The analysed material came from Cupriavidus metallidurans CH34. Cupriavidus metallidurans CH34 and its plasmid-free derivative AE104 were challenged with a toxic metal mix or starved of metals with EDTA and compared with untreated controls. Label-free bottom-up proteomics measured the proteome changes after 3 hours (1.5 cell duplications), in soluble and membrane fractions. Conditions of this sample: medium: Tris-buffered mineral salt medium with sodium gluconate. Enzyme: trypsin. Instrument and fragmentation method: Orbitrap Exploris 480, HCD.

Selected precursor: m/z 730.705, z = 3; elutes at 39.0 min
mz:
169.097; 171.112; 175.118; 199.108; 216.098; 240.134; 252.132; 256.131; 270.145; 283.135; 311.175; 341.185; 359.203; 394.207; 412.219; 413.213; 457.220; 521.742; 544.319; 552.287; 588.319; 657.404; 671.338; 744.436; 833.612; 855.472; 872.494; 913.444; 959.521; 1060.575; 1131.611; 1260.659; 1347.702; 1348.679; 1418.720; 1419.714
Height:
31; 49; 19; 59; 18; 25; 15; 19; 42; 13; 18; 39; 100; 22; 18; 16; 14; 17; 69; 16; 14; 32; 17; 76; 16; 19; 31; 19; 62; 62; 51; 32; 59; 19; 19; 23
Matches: {"TPAAASATTASEATSQSIK[Carbamidomethyl]PSR": "fairly high, 90%"}
Modified residues: carbamidomethylation on K19
Monoisotopic mass: 2189.0924 Da
Matched intensity: 79%
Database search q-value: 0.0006
Protein match: Transcriptional regulator, RpiR family (yebK, Q1LPJ6)
Taxon: Cupriavidus metallidurans
Observed mass: 2189.093 Da
Order not fixed by the main ion series: T1-P2, S6-T8, A10-S11, P20-S21
Assignments:
359.203: y3
744.436: y6
544.319: y4
959.521: y8
1060.575: y9
199.108: b2
1131.611: y10
171.112: a2
270.145: b3
341.185: b4
657.404: y5
1260.659: y11
872.494: y7
169.097: internal-PA
240.134: internal-PAA
1419.714: y13 13C
394.207: b5-H2O
855.472: y7-NH3
175.118: y1
1418.720: y13
216.098: internal-SQ
412.219: b5
671.338: b8
252.132: b3-H2O